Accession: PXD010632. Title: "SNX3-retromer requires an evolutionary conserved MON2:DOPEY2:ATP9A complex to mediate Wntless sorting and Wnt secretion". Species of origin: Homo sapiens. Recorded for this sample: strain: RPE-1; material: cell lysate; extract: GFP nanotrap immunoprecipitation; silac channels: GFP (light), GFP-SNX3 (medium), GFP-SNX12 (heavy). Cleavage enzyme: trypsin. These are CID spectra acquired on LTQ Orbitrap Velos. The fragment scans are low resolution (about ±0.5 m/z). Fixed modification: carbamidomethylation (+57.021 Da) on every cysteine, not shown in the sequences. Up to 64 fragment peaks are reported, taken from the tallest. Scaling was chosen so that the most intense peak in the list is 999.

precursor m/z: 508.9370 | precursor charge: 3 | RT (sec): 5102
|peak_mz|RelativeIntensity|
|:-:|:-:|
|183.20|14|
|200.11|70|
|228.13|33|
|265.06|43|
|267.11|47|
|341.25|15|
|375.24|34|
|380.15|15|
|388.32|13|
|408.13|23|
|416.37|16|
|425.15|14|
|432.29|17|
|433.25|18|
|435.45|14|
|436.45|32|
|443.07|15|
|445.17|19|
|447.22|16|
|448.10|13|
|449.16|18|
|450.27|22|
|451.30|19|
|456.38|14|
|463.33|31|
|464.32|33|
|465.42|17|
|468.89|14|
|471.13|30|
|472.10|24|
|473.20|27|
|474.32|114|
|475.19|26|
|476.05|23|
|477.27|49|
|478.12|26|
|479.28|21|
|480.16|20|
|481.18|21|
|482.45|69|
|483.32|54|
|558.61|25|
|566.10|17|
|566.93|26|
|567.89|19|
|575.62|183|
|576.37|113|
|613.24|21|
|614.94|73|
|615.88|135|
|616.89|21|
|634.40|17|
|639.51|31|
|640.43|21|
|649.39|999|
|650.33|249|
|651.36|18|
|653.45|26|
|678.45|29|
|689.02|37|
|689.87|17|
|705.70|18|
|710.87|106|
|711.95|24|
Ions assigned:
m/z 575.62: y9++
m/z 649.39: y10++ +F
m/z 228.13: b2 +NL
m/z 200.11: a2
Potential peptides: {"NLFWTSYDTNK[Label:2H(4)]K[Label:2H(4)]": "firm, 99%"}
Molecular formula: C70H93[2H]8N17O21
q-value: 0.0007